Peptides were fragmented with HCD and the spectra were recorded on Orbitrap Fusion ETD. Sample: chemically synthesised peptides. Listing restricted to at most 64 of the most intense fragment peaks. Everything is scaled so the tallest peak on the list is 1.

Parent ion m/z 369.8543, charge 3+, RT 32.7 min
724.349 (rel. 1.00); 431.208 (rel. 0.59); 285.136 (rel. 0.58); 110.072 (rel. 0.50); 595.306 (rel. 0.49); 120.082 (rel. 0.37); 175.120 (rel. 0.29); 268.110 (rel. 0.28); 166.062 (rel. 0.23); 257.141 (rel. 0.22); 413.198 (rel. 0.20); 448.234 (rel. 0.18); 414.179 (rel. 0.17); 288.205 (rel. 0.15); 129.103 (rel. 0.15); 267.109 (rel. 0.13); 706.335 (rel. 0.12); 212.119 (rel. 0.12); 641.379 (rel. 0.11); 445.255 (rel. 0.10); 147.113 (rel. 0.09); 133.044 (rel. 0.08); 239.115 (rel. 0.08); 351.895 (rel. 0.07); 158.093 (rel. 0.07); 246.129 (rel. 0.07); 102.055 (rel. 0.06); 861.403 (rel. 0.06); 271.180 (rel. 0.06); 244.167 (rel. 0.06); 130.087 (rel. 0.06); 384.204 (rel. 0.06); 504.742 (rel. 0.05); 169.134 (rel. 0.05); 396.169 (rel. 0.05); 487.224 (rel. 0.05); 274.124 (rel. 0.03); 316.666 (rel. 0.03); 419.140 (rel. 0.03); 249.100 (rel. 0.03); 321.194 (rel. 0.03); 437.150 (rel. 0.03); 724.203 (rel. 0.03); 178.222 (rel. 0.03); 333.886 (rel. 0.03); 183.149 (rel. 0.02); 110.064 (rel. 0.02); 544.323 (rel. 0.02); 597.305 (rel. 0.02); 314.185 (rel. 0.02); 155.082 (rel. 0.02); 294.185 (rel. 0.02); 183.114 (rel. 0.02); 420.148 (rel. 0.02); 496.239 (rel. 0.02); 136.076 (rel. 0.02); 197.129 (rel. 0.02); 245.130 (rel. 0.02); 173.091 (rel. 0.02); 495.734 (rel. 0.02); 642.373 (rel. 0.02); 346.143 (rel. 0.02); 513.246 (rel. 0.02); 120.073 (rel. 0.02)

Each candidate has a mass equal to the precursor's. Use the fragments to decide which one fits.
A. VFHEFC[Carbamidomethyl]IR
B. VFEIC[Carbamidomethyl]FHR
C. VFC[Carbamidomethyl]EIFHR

A
b and y ions that find a matching peak: 10 for A, 4 for B and 4 for C.

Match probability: 99%
Annotated peaks: 102.055 -> E immonium, 110.072 -> H immonium, 120.082 -> F immonium, 133.044 -> C(cam) immonium, 158.093 -> y1-NH3, 175.120 -> y1, 239.115 -> int(HE-CO), 246.129 -> int(C[Carbamidomethyl]I-CO), 249.100 -> int(HE-H2O), 257.141 -> int(FH-CO), 267.109 -> int(HE), 271.180 -> y2-NH3, 274.124 -> int(C[Carbamidomethyl]I), 285.136 -> int(FH), 288.205 -> y2, 384.204 -> b3, 396.169 -> int(FHE-H2O), 414.179 -> int(FHE), 419.140 -> int(EFC[Carbamidomethyl]-H2O), 431.208 -> y6++, 437.150 -> int(EFC[Carbamidomethyl]), 448.234 -> y3, 495.734 -> y7-H2O++, 496.239 -> y7-H2O++ isotope, 504.742 -> y7++, 513.246 -> b4, 595.306 -> y4, 706.335 -> y5-H2O, 724.349 -> y5, 861.403 -> y6